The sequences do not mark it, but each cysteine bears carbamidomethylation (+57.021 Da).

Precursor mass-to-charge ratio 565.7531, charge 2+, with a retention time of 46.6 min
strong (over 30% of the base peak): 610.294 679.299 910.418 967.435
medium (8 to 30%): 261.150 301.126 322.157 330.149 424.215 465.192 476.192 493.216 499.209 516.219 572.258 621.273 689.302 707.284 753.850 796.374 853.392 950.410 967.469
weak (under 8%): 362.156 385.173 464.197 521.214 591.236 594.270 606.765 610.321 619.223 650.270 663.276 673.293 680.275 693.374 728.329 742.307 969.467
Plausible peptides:
1. YGGGWWYNK 99%
Molecular formula: C56H67N13O13
Theoretical neutral mass: 1129.4981 Da
Error: -5.7 ppm
Matched intensity: 65%
Bonds covered: 7 of 8
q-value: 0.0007
Precursor neutral mass: 1129.492 Da
What each peak is:
m/z 261.150: y2
m/z 301.126: internal GGW
m/z 424.215: y3
m/z 493.216: a5
m/z 521.214: b5
m/z 610.294: y4
m/z 650.270: internal WWYN
m/z 679.299: a6
m/z 707.284: b6
m/z 796.374: y5
m/z 853.392: y6
m/z 910.418: y7
m/z 950.410: y8-NH3
m/z 967.435: y8

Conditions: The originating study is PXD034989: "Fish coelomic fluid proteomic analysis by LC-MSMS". Cleavage enzyme: trypsin. Mass spectrometer used: timsTOF Pro.